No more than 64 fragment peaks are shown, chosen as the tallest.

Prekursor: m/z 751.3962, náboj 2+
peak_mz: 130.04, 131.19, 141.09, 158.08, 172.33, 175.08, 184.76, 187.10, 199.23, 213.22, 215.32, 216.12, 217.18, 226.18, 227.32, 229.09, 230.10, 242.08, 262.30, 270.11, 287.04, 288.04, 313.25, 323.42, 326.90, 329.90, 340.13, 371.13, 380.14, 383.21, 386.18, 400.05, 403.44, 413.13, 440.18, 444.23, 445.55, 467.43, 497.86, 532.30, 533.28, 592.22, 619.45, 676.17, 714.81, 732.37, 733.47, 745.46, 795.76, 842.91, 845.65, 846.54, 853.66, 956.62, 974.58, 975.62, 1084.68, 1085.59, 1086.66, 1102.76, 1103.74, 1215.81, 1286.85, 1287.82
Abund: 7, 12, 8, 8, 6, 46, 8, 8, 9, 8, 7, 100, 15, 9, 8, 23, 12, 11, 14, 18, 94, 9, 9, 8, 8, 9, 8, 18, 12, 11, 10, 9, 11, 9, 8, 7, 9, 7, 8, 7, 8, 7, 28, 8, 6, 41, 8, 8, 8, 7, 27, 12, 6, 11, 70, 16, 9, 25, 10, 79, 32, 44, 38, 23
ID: SQALQELISELDR [high, 99%]
Mods: none
Formula: C63H108N18O24
Precursor error: -0.4 ppm
Explained intensity: 68%
Backbone bonds with an ion: 10 of 12
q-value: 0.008
Source protein: E3 ubiquitin-protein ligase TRIM21 (TRIM21, P19474)
Residues: 222-234
Species: Homo sapiens
Neutral mass: 1500.778 Da
Termini: one end was not made by the enzyme
Stretches of unproven order: S1-Q2, L11-D12
Peak annotations:
175.08: y(1)
403.44: y(3)
532.30: y(4)
619.45: y(5)
732.37: y(6)
845.65: y(7)
974.58: y(8)
1102.76: y(9)
1215.81: y(10)
1286.85: y(11)
216.12: b(2)
287.04: b(3)
956.62: y(8)-H2O
1084.68: y(9)-H2O
1085.59: y(9)-NH3
199.23: b(2)-NH3
270.11: b(3)-NH3
383.21: b(4)-NH3
733.47: y(6) 13C
846.54: y(7) 13C
975.62: y(8) 13C
1086.66: y(9)-NH3 13C
1103.74: y(9) 13C
1287.82: y(11) 13C

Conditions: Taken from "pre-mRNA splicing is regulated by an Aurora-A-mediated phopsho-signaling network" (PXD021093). The origin of the sample is Homo sapiens. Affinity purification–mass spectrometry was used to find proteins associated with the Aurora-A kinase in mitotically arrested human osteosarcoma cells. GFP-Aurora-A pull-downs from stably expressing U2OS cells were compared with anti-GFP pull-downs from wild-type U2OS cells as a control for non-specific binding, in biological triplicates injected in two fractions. Experimental condition: strain: U2OS; material: whole cell extract; treatment: paclitaxel (mitotic arrest); dose: 1 µg/ml; time: 18 h; extract: anti-GFP affinity purification, on-bead digest. For digestion, trypsin was used. These spectra were measured on Orbitrap Fusion. Fragment m/z values are accurate only to about 0.5.